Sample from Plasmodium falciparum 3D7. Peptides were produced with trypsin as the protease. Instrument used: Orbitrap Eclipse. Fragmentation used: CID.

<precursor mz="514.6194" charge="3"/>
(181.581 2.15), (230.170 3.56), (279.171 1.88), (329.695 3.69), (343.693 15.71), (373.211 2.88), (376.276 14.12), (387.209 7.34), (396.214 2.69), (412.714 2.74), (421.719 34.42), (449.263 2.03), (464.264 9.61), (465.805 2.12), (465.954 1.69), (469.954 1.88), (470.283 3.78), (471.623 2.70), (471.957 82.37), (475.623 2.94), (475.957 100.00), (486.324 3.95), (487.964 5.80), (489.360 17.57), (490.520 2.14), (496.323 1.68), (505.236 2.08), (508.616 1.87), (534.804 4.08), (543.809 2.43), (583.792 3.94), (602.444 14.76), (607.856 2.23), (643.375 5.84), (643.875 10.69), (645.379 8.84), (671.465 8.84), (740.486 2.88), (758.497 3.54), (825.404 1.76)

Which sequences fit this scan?
1) [+229.1629]-GRNESS[+79.9663]IIK[+229.1629] - 98%

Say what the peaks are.
mz,ion
230.170,whole tag
279.171,b3²⁺
343.693,b4²⁺
376.276,y1
387.209,b5²⁺
421.719,b6-H3PO4²⁺
489.360,y2
508.616,precursor-H2O³⁺
534.804,b8-H3PO4²⁺
583.792,b8²⁺
602.444,y3
671.465,y4-H3PO4
758.497,y5-H3PO4